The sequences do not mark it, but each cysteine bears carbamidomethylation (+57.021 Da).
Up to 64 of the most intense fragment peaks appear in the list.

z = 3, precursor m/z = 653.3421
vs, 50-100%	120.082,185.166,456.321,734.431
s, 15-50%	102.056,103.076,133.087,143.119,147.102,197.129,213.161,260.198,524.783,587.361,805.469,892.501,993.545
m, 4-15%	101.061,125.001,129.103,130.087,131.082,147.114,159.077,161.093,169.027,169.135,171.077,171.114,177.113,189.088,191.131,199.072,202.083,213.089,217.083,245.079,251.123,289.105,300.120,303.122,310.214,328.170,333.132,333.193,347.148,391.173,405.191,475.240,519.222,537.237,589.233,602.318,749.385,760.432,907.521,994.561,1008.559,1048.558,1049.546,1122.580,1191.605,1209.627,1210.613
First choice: IVSTSNFSETSAFMPVLK [confident]
Elemental formula: C88H140N20O28S
Share of listed intensity explained: 66%
Cleavages seen: 11 of 17
From protein: Protein transport protein Sec31A (SEC31A, O94979)
Residues: 1192-1209
Organism: Homo sapiens
Order taken from the database: I1-V2, S3-N6, S8-E9, P15-V16
Ions assigned: Imm-E = 102.056 | Imm-F = 120.082 | y(1)-18 = 129.103 | y(1)-17 = 130.087 | internal SA-28 = 131.082 | y(1) = 147.114 | internal SA = 159.077 | internal ST-28 = 161.093 | internal PV-28 = 169.135 | internal ST-18 = 171.077 | a(2) = 185.166 | internal ST = 189.088 | internal PV = 197.129 | internal SE-18 = 199.072 | internal SN = 202.083 | b(2) = 213.161 | internal SE = 217.083 | y(2) = 260.198 | internal PVL = 310.214 | internal MPV = 328.170 | y(4) = 456.321 | internal FMPV = 475.240 | y(5) = 587.361 | b(6) = 602.318 | y(6) = 734.431 | b(7) = 749.385 | y(7) = 805.469 | y(8) = 892.501 | y(9) = 993.545 | y(11)-18 = 1191.605 | y(11) = 1209.627

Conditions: Species: Homo sapiens. Recorded for this sample: method: Q Exactive, LC-MS/MS. Tandem mass spectra were obtained by HCD.